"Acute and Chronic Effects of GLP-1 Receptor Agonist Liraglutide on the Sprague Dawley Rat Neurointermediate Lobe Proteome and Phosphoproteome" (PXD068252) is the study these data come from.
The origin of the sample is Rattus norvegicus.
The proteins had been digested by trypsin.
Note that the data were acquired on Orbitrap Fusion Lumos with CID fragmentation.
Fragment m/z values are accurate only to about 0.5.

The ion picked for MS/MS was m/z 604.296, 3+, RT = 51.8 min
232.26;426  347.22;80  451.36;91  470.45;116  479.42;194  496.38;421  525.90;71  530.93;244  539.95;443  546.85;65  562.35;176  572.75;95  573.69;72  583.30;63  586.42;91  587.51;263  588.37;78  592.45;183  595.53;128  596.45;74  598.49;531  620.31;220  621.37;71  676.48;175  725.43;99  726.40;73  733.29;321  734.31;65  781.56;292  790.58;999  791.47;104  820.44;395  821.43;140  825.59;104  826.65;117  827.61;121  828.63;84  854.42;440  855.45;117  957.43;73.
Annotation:
| m/z | ion |
|---|---|
| 232.26 | y2 |
| 347.22 | y3 |
| 470.45 | y8-18(2+) |
| 479.42 | y8(2+) |
| 496.38 | b5(2+) |
| 530.93 | b6-18(2+) |
| 539.95 | b6(2+) |
| 562.35 | b2 |
| 587.51 | b7-18(2+) |
| 598.49 | precursor-18(3+) |
| 620.31 | y5 |
| 621.37 | y5+i |
| 676.48 | b8(2+) |
| 725.43 | b3 |
| 733.29 | y6 or b9(2+) |
| 781.56 | b10-18(2+) |
| 790.58 | b10(2+) |
| 820.44 | y7 |
| 821.43 | y7+i |
| 854.42 | b4 |
| 855.45 | b4+i |
| 957.43 | y8 |
Candidate sequences:
- (+304.21)-QEYEHSIC(+57.02)IN(+0.98)GR (99%)
PTMs: a TMTpro tag on the N-terminus, carbamidomethylation on C8 and deamidation on N10
Theoretical neutral mass: 1809.8640 Da
Matched intensity: 79%
Bonds covered: 9 of 11
Source protein: Complement factor H (Cfh, Q91YB6)
Species: Rattus norvegicus
Order not shown by the fragments: Q1-E2, G11-R12